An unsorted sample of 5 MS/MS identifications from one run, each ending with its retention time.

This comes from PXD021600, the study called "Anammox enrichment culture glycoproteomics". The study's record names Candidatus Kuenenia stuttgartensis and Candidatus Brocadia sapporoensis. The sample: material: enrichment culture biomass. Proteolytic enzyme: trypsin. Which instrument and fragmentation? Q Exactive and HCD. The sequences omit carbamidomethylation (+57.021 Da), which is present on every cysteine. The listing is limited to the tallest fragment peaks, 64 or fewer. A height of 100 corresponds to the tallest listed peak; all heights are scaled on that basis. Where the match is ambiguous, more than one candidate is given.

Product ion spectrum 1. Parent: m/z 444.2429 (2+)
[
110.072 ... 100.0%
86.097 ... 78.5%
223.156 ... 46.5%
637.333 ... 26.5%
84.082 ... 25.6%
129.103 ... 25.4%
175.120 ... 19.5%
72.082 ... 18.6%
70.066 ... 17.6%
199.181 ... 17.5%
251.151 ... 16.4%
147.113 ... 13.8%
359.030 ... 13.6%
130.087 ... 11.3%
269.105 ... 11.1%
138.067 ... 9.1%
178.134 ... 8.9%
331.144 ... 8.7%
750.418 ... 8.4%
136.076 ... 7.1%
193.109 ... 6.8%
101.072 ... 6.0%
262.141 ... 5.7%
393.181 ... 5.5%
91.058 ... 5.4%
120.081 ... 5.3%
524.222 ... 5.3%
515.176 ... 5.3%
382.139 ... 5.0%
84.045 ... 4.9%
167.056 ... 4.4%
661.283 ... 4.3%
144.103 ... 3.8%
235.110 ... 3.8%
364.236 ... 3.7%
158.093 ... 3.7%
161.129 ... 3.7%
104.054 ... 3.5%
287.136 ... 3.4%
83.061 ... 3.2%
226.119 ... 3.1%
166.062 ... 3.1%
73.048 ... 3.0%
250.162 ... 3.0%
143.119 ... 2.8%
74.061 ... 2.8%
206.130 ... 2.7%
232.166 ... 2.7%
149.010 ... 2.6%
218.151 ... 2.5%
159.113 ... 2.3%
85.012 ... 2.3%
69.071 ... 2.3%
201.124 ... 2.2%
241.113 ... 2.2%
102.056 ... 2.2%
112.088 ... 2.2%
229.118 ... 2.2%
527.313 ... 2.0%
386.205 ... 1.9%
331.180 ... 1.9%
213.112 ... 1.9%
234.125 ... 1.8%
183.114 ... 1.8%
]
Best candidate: HISFVER (probable, 90%)
Annotation: y(1) = 175.12, y(5) = 637.33, y(6) = 750.42, b(2) = 251.15, y(1)-NH3 = 158.09, y(2)-NH3 = 287.14, y(3)-NH3 = 386.21, b(4)-H2O 2+ = 234.13, a(2) = 223.16, int IS-H2O = 183.11, int IS = 201.12, int VE = 229.12, int SF = 235.11, immonium V = 72.08, immonium E-H2O = 84.05, immonium L/I = 86.10, immonium E = 102.06, immonium H = 110.07, immonium R-NH3 = 112.09, immonium F = 120.08
Another precursor seems to contribute: LIHMMDK, charge 2, m/z 444.23; its peaks: y(1) = 147.11, y(2) = 262.14, b(3) = 364.24, y(3) = 393.18, y(4) = 524.22, y(5) = 661.28
Retention time: 21.2 min

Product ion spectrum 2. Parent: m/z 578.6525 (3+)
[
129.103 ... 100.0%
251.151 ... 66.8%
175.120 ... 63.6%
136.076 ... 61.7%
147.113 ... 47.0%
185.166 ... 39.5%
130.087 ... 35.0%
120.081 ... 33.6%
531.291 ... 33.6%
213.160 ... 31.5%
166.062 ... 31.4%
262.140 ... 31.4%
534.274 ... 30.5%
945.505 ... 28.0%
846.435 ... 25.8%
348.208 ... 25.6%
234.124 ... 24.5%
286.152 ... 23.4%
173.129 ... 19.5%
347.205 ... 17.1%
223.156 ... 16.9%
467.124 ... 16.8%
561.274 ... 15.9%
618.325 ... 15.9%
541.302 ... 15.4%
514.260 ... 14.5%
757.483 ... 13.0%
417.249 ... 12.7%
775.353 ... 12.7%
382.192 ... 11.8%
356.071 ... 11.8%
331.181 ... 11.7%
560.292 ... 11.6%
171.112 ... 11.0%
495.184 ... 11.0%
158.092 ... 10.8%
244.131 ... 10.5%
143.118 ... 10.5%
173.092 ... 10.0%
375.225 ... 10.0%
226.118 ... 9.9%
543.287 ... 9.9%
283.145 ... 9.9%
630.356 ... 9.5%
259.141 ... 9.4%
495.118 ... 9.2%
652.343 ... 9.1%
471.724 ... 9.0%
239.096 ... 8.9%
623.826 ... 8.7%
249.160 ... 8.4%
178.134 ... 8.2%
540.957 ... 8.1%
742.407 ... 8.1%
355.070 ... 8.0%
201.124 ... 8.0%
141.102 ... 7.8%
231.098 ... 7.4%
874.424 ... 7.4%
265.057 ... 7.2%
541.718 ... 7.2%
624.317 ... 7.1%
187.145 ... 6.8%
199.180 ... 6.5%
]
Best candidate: LHMSDKQHGLVLIDK (confident, 99%)
Annotation: y(1) = 147.11, y(2) = 262.14, y(3) = 375.23, y(7) = 757.48, y(13) 2+ = 742.41, y(14) 3+ = 540.96, b(2) = 251.15, b(3) = 382.19, b(11) 2+ = 623.83, y(1)-H2O = 129.10, y(1)-NH3 = 130.09, y(2)-H2O = 244.13, a(2) = 223.16
Retention time: 38.6 min

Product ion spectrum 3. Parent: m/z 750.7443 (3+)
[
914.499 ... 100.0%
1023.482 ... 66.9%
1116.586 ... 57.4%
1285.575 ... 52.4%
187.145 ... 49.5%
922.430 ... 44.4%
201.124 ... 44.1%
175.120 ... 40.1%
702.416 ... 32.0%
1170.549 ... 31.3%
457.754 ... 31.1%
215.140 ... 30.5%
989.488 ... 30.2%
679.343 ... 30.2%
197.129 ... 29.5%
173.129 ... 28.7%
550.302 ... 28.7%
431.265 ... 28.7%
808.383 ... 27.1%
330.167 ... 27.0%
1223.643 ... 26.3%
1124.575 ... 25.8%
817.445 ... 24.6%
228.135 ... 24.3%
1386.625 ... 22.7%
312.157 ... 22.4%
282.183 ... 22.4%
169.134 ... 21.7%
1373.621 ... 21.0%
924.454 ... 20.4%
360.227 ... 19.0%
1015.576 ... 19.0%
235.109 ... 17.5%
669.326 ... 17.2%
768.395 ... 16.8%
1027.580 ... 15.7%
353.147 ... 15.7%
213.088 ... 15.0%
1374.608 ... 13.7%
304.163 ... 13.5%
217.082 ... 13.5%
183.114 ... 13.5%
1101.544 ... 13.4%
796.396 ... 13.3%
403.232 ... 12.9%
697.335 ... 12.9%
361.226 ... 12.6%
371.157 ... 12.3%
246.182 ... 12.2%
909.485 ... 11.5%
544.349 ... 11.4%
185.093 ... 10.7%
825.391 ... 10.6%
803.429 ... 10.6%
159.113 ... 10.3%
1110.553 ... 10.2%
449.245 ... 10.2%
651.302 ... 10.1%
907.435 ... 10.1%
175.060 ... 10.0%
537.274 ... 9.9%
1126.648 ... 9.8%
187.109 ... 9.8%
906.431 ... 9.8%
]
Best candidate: ISVQTGTSHGGVVLPDGTIANVK (confident, 99%)
Annotation: y(2) = 246.18, y(3) = 360.23, y(4) = 431.27, y(5) = 544.35, y(7) = 702.42, y(8) = 817.45, y(9) = 914.50, y(9) 2+ = 457.75, y(10) = 1027.58, y(11) = 1126.65, b(2) = 201.12, b(12) = 1124.58, b(13) = 1223.64, b(2)-H2O = 183.11, b(3)-H2O = 282.18, a(2) = 173.13, int PDGT = 371.16
Retention time: 64.1 min

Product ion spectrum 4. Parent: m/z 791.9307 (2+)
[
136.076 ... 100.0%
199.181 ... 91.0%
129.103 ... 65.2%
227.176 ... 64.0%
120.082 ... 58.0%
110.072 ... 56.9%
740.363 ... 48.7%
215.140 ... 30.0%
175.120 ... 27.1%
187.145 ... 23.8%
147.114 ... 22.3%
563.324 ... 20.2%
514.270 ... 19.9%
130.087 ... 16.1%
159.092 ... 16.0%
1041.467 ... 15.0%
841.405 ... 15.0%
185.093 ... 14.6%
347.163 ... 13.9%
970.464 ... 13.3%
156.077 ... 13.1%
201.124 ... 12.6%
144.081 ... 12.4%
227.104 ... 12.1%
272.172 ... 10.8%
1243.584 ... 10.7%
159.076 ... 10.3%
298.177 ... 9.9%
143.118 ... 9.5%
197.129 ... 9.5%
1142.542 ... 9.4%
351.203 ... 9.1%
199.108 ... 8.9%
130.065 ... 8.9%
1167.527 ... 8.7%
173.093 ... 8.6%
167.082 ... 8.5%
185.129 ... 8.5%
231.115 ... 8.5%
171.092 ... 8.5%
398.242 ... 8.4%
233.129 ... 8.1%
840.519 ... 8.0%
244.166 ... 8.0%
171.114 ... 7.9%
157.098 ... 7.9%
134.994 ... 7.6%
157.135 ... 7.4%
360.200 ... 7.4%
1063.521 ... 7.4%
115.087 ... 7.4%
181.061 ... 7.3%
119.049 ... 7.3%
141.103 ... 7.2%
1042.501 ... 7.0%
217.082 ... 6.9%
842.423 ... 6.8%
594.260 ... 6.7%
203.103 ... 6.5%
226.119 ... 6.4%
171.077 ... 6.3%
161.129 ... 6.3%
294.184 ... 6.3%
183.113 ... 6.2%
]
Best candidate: LILTTAETPEYGFK (probable, 90%)
Annotation: y(1) = 147.11, y(2) = 294.18, y(3) = 351.20, y(4) = 514.27, y(6) = 740.36, y(7) = 841.41, y(8) = 970.46, y(10) = 1142.54, y(11) = 1243.58, b(2) = 227.18, y(1)-H2O = 129.10, y(1)-NH3 = 130.09, a(2) = 199.18, int TP-CO = 171.11, int TA = 173.09, int TT-H2O = 185.09, int LT-CO = 187.15, int LT-H2O = 197.13, int TP = 199.11, int TT = 203.10, int LT = 215.14, int PE = 227.10, int PEYGF = 594.26, immonium F = 120.08, immonium Y = 136.08
Retention time: 74.4 min

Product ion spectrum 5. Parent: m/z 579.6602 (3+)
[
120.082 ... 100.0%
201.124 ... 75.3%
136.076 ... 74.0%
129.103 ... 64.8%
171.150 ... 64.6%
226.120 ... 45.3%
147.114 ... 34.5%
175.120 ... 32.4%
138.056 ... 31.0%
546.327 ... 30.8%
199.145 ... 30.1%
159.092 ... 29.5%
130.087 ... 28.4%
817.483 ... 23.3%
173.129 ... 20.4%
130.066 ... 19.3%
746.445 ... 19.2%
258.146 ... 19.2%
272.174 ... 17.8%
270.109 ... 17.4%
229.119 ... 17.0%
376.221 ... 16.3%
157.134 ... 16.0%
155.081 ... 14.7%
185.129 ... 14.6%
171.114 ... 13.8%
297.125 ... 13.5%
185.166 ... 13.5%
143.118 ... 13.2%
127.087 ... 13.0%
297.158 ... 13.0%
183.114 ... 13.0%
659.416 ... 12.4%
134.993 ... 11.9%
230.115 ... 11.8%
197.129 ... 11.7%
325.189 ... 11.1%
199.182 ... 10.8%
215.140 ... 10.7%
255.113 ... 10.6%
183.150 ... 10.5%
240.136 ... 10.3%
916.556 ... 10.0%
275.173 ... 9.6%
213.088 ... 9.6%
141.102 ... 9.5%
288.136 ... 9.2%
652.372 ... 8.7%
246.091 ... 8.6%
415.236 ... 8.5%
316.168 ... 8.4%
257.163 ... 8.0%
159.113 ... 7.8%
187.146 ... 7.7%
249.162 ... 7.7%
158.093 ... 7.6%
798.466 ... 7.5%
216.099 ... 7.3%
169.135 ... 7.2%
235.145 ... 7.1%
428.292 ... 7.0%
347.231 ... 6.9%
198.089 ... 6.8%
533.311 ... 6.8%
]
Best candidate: VVYSFPQVASIGLTQK (confident, 99%)
Annotation: y(1) = 147.11, y(2) = 275.17, y(3) = 376.22, y(5) = 546.33, y(6) = 659.42, y(7) = 746.45, y(8) = 817.48, y(9) = 916.56, b(2) = 199.15, y(1)-H2O = 129.10, y(1)-NH3 = 130.09, y(2)-H2O = 257.16, y(2)-NH3 = 258.15, a(2) = 171.15, int PQV = 325.19, immonium F = 120.08, immonium Y = 136.08
Retention time: 87.9 min